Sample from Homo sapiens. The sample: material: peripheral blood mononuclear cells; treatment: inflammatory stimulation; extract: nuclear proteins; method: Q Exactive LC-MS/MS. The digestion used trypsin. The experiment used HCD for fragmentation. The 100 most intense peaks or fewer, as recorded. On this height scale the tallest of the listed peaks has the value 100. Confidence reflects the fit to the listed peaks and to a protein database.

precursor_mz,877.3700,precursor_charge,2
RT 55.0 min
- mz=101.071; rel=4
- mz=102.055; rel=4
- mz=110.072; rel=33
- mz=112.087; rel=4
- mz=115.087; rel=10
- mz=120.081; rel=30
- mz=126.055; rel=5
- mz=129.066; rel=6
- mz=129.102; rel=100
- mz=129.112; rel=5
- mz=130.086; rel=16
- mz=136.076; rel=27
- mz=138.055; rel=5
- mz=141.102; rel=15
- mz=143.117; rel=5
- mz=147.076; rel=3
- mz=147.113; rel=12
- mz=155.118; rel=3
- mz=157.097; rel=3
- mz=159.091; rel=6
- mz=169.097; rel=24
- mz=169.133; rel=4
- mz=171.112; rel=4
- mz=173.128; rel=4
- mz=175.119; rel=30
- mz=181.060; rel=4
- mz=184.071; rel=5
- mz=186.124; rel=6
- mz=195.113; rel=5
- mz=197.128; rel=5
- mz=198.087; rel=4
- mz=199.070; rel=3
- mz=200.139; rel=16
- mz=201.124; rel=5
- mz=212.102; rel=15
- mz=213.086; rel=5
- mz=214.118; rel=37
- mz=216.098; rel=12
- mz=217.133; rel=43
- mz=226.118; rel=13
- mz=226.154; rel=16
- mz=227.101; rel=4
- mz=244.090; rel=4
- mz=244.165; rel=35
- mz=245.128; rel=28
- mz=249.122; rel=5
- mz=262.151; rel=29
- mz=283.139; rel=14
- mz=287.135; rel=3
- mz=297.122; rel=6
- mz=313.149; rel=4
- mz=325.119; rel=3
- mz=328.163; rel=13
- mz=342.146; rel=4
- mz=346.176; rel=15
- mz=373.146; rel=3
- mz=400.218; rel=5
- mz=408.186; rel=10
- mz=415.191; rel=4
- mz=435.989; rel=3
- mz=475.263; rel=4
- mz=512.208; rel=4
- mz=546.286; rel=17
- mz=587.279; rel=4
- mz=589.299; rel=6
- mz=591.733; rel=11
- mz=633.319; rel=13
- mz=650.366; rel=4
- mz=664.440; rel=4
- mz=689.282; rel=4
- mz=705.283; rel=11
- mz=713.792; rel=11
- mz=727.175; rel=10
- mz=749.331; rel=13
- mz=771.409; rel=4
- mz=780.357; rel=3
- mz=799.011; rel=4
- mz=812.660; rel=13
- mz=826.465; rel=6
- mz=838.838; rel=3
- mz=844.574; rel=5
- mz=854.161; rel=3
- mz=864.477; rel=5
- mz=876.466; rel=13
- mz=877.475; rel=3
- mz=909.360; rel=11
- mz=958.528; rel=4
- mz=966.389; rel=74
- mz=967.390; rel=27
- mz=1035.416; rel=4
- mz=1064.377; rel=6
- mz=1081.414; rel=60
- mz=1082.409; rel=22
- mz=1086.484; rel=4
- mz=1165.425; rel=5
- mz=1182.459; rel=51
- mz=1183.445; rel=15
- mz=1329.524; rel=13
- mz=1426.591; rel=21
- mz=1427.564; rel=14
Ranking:
1) GGVNPFTN[+0.9840]GC[+57.0215]C[+57.0215]NNVSR (confidence 99%)
Mods: deamidation on N8, carbamidomethylation on C10 and carbamidomethylation on C11
Elemental formula: C69H108N24O26S2
Theoretical neutral mass: 1752.7308 Da
Source protein: Palmitoyltransferase ZDHHC5 (ZDHHC5, Q9C0B5)
Location: 227-242
Peak assignments: 966.389 y8, 1081.414 y9, 1182.459 y10, 214.118 b3, 120.081 immonium F, 175.119 y1, 262.151 y2, 245.128 y2-NH3, 967.390 y8 13C, 1082.409 y9 13C, 1426.591 y12, 346.176 internal PFT, 1329.524 y11, 749.331 y6, 328.163 b4, 705.283 y12-NH3(2+), 713.792 y12(2+), 909.360 y7, 591.733 y10(2+), 408.186 b5-NH3, 1064.377 y9-NH3, 186.124 a3, 589.299 y5, 129.112 immonium R, 1165.425 b11, 475.263 y4, 415.191 internal NNVS, 112.087 immonium R-NH3